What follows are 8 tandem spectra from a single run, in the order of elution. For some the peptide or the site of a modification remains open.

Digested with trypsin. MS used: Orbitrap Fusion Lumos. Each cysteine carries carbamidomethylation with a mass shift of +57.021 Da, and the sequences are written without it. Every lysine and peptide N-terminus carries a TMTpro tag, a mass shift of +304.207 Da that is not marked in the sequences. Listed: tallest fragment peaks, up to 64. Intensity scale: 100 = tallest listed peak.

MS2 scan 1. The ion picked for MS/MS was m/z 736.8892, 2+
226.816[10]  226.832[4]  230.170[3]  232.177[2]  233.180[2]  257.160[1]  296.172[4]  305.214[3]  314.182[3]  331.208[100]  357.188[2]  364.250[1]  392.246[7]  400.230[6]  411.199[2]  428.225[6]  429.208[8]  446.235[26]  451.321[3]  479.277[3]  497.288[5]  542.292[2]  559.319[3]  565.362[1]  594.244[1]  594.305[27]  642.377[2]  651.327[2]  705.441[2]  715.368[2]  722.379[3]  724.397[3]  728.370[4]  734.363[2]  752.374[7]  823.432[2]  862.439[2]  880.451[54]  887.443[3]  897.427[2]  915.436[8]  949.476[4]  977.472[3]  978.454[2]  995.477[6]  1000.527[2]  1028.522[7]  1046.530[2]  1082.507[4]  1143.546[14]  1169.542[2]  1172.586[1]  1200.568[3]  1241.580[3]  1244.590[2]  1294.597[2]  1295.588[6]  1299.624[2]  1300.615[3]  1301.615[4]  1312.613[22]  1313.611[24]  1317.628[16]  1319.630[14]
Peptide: SSN(+0.98)GTYLNGVR
Estimated probability: 55%
Next best: SSNGTYLN(+0.98)GVR (40%)
Same sequence; the site is what is uncertain.
Annotation for the first candidate:
226.816[10](unassigned)  226.832[4](unassigned)  230.170[3](unassigned)  232.177[2](unassigned)  233.180[2](unassigned)  257.160[1](y2-NH3)  296.172[4](unassigned)  305.214[3](intact tag)  314.182[3](y3-NH3)  331.208[100](y3)  357.188[2](unassigned)  364.250[1](a1)  392.246[7](b1)  400.230[6](unassigned)  411.199[2](unassigned)  428.225[6](y4-NH3)  429.208[8](unassigned)  446.235[26](unassigned)  451.321[3](unassigned)  479.277[3](b2)  497.288[5](unassigned)  542.292[2](unassigned)  559.319[3](unassigned)  565.362[1](unassigned)  594.244[1](unassigned)  594.305[27](b3)  642.377[2](unassigned)  651.327[2](b4)  705.441[2](unassigned)  715.368[2](unassigned)  722.379[3](unassigned)  724.397[3](unassigned)  728.370[4](precursor-NH3²⁺)  734.363[2](b5-H2O)  752.374[7](b5)  823.432[2](unassigned)  862.439[2](y8-NH3)  880.451[54](unassigned)  887.443[3](a6)  897.427[2](b6-H2O)  915.436[8](b6)  949.476[4](unassigned)  977.472[3](y9-NH3)  978.454[2](unassigned)  995.477[6](unassigned)  1000.527[2](a7)  1028.522[7](b7)  1046.530[2](unassigned)  1082.507[4](unassigned)  1143.546[14](unassigned)  1169.542[2](unassigned)  1172.586[1](unassigned)  1200.568[3](unassigned)  1241.580[3](unassigned)  1244.590[2](unassigned)  1294.597[2](unassigned)  1295.588[6](unassigned)  1299.624[2](unassigned)  1300.615[3](unassigned)  1301.615[4](unassigned)  1312.613[22](unassigned)  1313.611[24](unassigned)  1317.628[16](unassigned)  1319.630[14](unassigned)

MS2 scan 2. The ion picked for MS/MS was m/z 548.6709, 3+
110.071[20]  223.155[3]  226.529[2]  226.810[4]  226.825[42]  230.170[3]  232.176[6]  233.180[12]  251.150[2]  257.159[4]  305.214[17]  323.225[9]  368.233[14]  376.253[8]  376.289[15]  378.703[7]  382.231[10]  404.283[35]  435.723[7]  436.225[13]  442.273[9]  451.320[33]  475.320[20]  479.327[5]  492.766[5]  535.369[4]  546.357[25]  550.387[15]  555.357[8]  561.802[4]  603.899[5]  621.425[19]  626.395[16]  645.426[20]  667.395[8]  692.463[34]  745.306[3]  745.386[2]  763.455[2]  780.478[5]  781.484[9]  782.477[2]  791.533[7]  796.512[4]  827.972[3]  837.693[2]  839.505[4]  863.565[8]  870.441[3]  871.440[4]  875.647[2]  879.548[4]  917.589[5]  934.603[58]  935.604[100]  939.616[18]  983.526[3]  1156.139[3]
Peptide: HLAHVLSEK with an M+2 precursor
Estimated probability: 99%
Next best: none
Annotation:
110.071[20](H immonium)  223.155[3](unassigned)  226.529[2](unassigned)  226.810[4](unassigned)  226.825[42](unassigned)  230.170[3](unassigned)  232.176[6](unassigned)  233.180[12](unassigned)  251.150[2](unassigned)  257.159[4](unassigned)  305.214[17](intact tag)  323.225[9](unassigned)  368.233[14](unassigned)  376.253[8](unassigned)  376.289[15](unassigned)  378.703[7](unassigned)  382.231[10](b4²⁺)  404.283[35](unassigned)  435.723[7](unassigned)  436.225[13](unassigned)  442.273[9](b1)  451.320[33](y1)  475.320[20](unassigned)  479.327[5](unassigned)  492.766[5](unassigned)  535.369[4](unassigned)  546.357[25](unassigned)  550.387[15](unassigned)  555.357[8](b2)  561.802[4](unassigned)  603.899[5](unassigned)  621.425[19](unassigned)  626.395[16](b3)  645.426[20](unassigned)  667.395[8](y3)  692.463[34](unassigned)  745.306[3](unassigned)  745.386[2](unassigned)  763.455[2](b4)  780.478[5](y4)  781.484[9](y4 M+1)  782.477[2](unassigned)  791.533[7](unassigned)  796.512[4](unassigned)  827.972[3](unassigned)  837.693[2](unassigned)  839.505[4](unassigned)  863.565[8](unassigned)  870.441[3](unassigned)  871.440[4](unassigned)  875.647[2](unassigned)  879.548[4](y5)  917.589[5](unassigned)  934.603[58](unassigned)  935.604[100](unassigned)  939.616[18](unassigned)  983.526[3](unassigned)  1156.139[3](unassigned)

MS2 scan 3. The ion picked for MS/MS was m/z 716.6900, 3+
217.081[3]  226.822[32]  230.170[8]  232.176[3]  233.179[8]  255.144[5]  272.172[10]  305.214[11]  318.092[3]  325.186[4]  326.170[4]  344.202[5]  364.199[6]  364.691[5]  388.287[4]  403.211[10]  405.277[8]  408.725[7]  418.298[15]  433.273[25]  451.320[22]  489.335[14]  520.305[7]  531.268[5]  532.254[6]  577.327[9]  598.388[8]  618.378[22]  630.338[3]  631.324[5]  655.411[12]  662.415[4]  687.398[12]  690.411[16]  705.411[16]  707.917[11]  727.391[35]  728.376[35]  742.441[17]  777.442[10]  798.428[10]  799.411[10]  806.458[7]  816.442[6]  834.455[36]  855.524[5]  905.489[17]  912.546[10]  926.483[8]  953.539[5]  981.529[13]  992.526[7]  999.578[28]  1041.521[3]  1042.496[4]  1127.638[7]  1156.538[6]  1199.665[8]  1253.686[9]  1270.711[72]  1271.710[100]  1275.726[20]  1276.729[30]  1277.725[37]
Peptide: LAESEASN(+0.98)DQAPVQMPR
Estimated probability: 65%
Next best: LAESEASNDQAPVQ(+0.98)MPR (20%); LAESEASNDQ(+0.98)APVQMPR (5%)
Same sequence; the site is what is uncertain.
Annotation for the first candidate:
217.081[3](unassigned)  226.822[32](unassigned)  230.170[8](unassigned)  232.176[3](unassigned)  233.179[8](unassigned)  255.144[5](y2-NH3)  272.172[10](y2)  305.214[11](intact tag)  318.092[3](int SN(+0.98)D)  325.186[4](int PVQ)  326.170[4](unassigned)  344.202[5](unassigned)  364.199[6](y6²⁺)  364.691[5](unassigned)  388.287[4](unassigned)  403.211[10](y3)  405.277[8](unassigned)  408.725[7](unassigned)  418.298[15](b1)  433.273[25](unassigned)  451.320[22](unassigned)  489.335[14](b2)  520.305[7](unassigned)  531.268[5](y4)  532.254[6](unassigned)  577.327[9](unassigned)  598.388[8](unassigned)  618.378[22](b3)  630.338[3](y5)  631.324[5](unassigned)  655.411[12](unassigned)  662.415[4](unassigned)  687.398[12](b4-H2O)  690.411[16](unassigned)  705.411[16](b4)  707.917[11](unassigned)  727.391[35](y6)  728.376[35](unassigned)  742.441[17](unassigned)  777.442[10](unassigned)  798.428[10](y7)  799.411[10](unassigned)  806.458[7](a5)  816.442[6](b5-H2O)  834.455[36](b5)  855.524[5](unassigned)  905.489[17](b6)  912.546[10](unassigned)  926.483[8](y8)  953.539[5](unassigned)  981.529[13](unassigned)  992.526[7](b7)  999.578[28](unassigned)  1041.521[3](y9)  1042.496[4](unassigned)  1127.638[7](unassigned)  1156.538[6](y10)  1199.665[8](unassigned)  1253.686[9](unassigned)  1270.711[72](unassigned)  1271.710[100](unassigned)  1275.726[20](unassigned)  1276.729[30](unassigned)  1277.725[37](unassigned)

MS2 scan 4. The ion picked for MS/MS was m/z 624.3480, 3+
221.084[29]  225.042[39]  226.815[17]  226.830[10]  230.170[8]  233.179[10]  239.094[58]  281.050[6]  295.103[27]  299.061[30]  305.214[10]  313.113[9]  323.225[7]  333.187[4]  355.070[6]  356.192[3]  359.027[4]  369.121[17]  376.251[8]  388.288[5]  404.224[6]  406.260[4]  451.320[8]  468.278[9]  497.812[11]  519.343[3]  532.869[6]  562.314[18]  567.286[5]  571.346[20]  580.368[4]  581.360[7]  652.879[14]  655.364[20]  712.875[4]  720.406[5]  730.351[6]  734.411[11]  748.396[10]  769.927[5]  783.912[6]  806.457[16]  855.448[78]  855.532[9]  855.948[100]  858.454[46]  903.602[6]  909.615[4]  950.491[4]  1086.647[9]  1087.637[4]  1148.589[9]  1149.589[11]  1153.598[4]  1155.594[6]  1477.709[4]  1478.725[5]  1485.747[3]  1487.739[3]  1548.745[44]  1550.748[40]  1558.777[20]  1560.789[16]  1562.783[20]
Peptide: AADKFYYATGR
Estimated probability: 99%
Next best: none
Annotation:
221.084[29](unassigned)  225.042[39](unassigned)  226.815[17](unassigned)  226.830[10](unassigned)  230.170[8](unassigned)  233.179[10](unassigned)  239.094[58](unassigned)  281.050[6](unassigned)  295.103[27](unassigned)  299.061[30](unassigned)  305.214[10](intact tag)  313.113[9](unassigned)  323.225[7](unassigned)  333.187[4](y3)  355.070[6](unassigned)  356.192[3](unassigned)  359.027[4](unassigned)  369.121[17](unassigned)  376.251[8](b1)  388.288[5](unassigned)  404.224[6](y4)  406.260[4](unassigned)  451.320[8](unassigned)  468.278[9](unassigned)  497.812[11](b4²⁺)  519.343[3](unassigned)  532.869[6](unassigned)  562.314[18](b3)  567.286[5](y5)  571.346[20](b5²⁺)  580.368[4](unassigned)  581.360[7](unassigned)  652.879[14](b6²⁺)  655.364[20](y8²⁺)  712.875[4](y9²⁺)  720.406[5](unassigned)  730.351[6](y6)  734.411[11](b7²⁺)  748.396[10](y10²⁺)  769.927[5](b8²⁺)  783.912[6](unassigned)  806.457[16](unassigned)  855.448[78](unassigned)  855.532[9](unassigned)  855.948[100](unassigned)  858.454[46](unassigned)  903.602[6](unassigned)  909.615[4](unassigned)  950.491[4](unassigned)  1086.647[9](unassigned)  1087.637[4](unassigned)  1148.589[9](unassigned)  1149.589[11](unassigned)  1153.598[4](unassigned)  1155.594[6](unassigned)  1477.709[4](unassigned)  1478.725[5](unassigned)  1485.747[3](unassigned)  1487.739[3](unassigned)  1548.745[44](unassigned)  1550.748[40](unassigned)  1558.777[20](unassigned)  1560.789[16](unassigned)  1562.783[20](unassigned)

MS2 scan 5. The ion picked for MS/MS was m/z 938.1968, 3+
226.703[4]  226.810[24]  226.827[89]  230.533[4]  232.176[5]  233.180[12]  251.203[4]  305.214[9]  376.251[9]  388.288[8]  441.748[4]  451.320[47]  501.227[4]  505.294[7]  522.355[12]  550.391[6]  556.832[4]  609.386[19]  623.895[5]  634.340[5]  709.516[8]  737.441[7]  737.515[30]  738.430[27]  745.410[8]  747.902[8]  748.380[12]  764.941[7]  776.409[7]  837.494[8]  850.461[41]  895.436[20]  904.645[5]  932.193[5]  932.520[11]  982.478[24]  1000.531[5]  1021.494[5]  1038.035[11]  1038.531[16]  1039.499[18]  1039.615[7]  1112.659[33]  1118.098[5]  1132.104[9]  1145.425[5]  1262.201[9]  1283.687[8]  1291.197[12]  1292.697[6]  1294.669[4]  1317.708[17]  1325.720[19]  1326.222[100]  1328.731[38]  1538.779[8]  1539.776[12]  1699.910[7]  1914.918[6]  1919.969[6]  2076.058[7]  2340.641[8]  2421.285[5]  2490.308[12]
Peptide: KPYDYPRPEMVNYVK with an M+1 precursor
Estimated probability: 60%
Next best: none
Annotation:
226.703[4](unassigned)  226.810[24](unassigned)  226.827[89](unassigned)  230.533[4](unassigned)  232.176[5](unassigned)  233.180[12](unassigned)  251.203[4](unassigned)  305.214[9](intact tag)  376.251[9](unassigned)  388.288[8](unassigned)  441.748[4](unassigned)  451.320[47](y1)  501.227[4](unassigned)  505.294[7](unassigned)  522.355[12](unassigned)  550.391[6](y2)  556.832[4](b4²⁺)  609.386[19](unassigned)  623.895[5](unassigned)  634.340[5](unassigned)  709.516[8](a1)  737.441[7](unassigned)  737.515[30](b1)  738.430[27](unassigned)  745.410[8](unassigned)  747.902[8](unassigned)  748.380[12](unassigned)  764.941[7](b7²⁺)  776.409[7](unassigned)  837.494[8](unassigned)  850.461[41](y11²⁺)  895.436[20](unassigned)  904.645[5](unassigned)  932.193[5](precursor-NH3³⁺)  932.520[11](precursor-NH3³⁺ M+1)  982.478[24](unassigned)  1000.531[5](unassigned)  1021.494[5](unassigned)  1038.035[11](y14²⁺)  1038.531[16](y14²⁺ M+1)  1039.499[18](unassigned)  1039.615[7](unassigned)  1112.659[33](b4)  1118.098[5](unassigned)  1132.104[9](unassigned)  1145.425[5](unassigned)  1262.201[9](unassigned)  1283.687[8](y8)  1291.197[12](unassigned)  1292.697[6](unassigned)  1294.669[4](unassigned)  1317.708[17](unassigned)  1325.720[19](unassigned)  1326.222[100](unassigned)  1328.731[38](unassigned)  1538.779[8](unassigned)  1539.776[12](unassigned)  1699.910[7](y11)  1914.918[6](unassigned)  1919.969[6](unassigned)  2076.058[7](unassigned)  2340.641[8](unassigned)  2421.285[5](unassigned)  2490.308[12](unassigned)

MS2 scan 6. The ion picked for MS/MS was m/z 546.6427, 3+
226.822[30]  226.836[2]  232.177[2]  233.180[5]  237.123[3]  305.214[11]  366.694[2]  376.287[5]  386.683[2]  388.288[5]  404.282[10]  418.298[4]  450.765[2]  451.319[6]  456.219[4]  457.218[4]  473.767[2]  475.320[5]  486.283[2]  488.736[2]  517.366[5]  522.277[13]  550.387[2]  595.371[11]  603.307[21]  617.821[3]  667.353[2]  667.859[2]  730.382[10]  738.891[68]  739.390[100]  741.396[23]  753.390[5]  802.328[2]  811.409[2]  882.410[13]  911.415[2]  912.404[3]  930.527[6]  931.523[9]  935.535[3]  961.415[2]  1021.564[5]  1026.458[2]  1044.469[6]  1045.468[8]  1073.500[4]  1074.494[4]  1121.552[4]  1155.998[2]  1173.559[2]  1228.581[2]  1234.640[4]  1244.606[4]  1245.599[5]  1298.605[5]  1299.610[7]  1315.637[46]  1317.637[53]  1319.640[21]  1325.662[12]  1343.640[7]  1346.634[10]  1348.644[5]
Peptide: VLGANFDGSK + a sodium ion in place of a proton (+21.982 Da) (site open)
Estimated probability: 30%
Next best: none
Annotation:
226.822[30](unassigned)  226.836[2](unassigned)  232.177[2](unassigned)  233.180[5](unassigned)  237.123[3](unassigned)  305.214[11](intact tag)  366.694[2](y4²⁺)  376.287[5](a1)  386.683[2](unassigned)  388.288[5](unassigned)  404.282[10](b1)  418.298[4](unassigned)  450.765[2](unassigned)  451.319[6](y1)  456.219[4](unassigned)  457.218[4](unassigned)  473.767[2](unassigned)  475.320[5](unassigned)  486.283[2](unassigned)  488.736[2](y6-NH3²⁺)  517.366[5](b2)  522.277[13](unassigned)  550.387[2](unassigned)  595.371[11](y3)  603.307[21](unassigned)  617.821[3](y9²⁺)  667.353[2](unassigned)  667.859[2](unassigned)  730.382[10](unassigned)  738.891[68](unassigned)  739.390[100](unassigned)  741.396[23](unassigned)  753.390[5](unassigned)  802.328[2](unassigned)  811.409[2](unassigned)  882.410[13](unassigned)  911.415[2](unassigned)  912.404[3](unassigned)  930.527[6](unassigned)  931.523[9](unassigned)  935.535[3](unassigned)  961.415[2](unassigned)  1021.564[5](unassigned)  1026.458[2](unassigned)  1044.469[6](unassigned)  1045.468[8](unassigned)  1073.500[4](unassigned)  1074.494[4](unassigned)  1121.552[4](y8)  1155.998[2](unassigned)  1173.559[2](unassigned)  1228.581[2](unassigned)  1234.640[4](y9)  1244.606[4](unassigned)  1245.599[5](unassigned)  1298.605[5](unassigned)  1299.610[7](unassigned)  1315.637[46](unassigned)  1317.637[53](unassigned)  1319.640[21](unassigned)  1325.662[12](unassigned)  1343.640[7](unassigned)  1346.634[10](unassigned)  1348.644[5](unassigned)

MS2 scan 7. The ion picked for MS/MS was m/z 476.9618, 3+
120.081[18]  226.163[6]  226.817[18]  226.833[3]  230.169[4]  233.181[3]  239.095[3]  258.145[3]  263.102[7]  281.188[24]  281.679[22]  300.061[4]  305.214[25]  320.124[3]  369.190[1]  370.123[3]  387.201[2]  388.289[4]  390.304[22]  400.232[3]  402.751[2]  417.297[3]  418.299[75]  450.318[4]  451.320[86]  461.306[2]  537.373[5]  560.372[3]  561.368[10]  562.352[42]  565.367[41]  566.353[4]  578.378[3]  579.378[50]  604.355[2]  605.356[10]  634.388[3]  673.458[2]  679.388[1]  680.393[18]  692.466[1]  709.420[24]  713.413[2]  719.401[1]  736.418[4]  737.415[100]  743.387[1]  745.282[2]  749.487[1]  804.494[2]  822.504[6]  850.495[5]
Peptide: IFN(+0.98)GIQK
Estimated probability: 98%
Next best: none
Annotation:
120.081[18](F immonium)  226.163[6](y1²⁺)  226.817[18](unassigned)  226.833[3](unassigned)  230.169[4](unassigned)  233.181[3](unassigned)  239.095[3](unassigned)  258.145[3](unassigned)  263.102[7](int FN(+0.98))  281.188[24](unassigned)  281.679[22](y2-NH3²⁺)  300.061[4](unassigned)  305.214[25](intact tag)  320.124[3](int FN(+0.98)G)  369.190[1](unassigned)  370.123[3](unassigned)  387.201[2](unassigned)  388.289[4](unassigned)  390.304[22](a1)  400.232[3](unassigned)  402.751[2](unassigned)  417.297[3](unassigned)  418.299[75](b1)  450.318[4](unassigned)  451.320[86](y1)  461.306[2](unassigned)  537.373[5](a2)  560.372[3](unassigned)  561.368[10](y2-H2O)  562.352[42](y2-NH3)  565.367[41](b2)  566.353[4](unassigned)  578.378[3](unassigned)  579.378[50](y2)  604.355[2](unassigned)  605.356[10](unassigned)  634.388[3](unassigned)  673.458[2](unassigned)  679.388[1](unassigned)  680.393[18](b3)  692.466[1](y3)  709.420[24](a4)  713.413[2](unassigned)  719.401[1](b4-H2O)  736.418[4](unassigned)  737.415[100](b4)  743.387[1](unassigned)  745.282[2](unassigned)  749.487[1](y4)  804.494[2](unassigned)  822.504[6](a5)  850.495[5](b5)

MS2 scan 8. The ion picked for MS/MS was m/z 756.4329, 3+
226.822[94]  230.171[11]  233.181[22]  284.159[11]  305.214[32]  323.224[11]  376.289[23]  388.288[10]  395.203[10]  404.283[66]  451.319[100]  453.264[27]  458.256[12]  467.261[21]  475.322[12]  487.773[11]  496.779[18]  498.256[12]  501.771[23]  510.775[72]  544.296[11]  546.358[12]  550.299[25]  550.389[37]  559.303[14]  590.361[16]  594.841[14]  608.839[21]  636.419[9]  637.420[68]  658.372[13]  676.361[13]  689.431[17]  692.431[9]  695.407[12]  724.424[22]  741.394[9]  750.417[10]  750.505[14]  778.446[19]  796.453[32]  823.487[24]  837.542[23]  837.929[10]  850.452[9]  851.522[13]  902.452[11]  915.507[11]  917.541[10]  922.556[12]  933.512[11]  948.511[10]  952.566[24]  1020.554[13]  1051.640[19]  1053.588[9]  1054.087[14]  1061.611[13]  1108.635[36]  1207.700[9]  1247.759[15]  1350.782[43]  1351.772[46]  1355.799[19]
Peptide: unassigned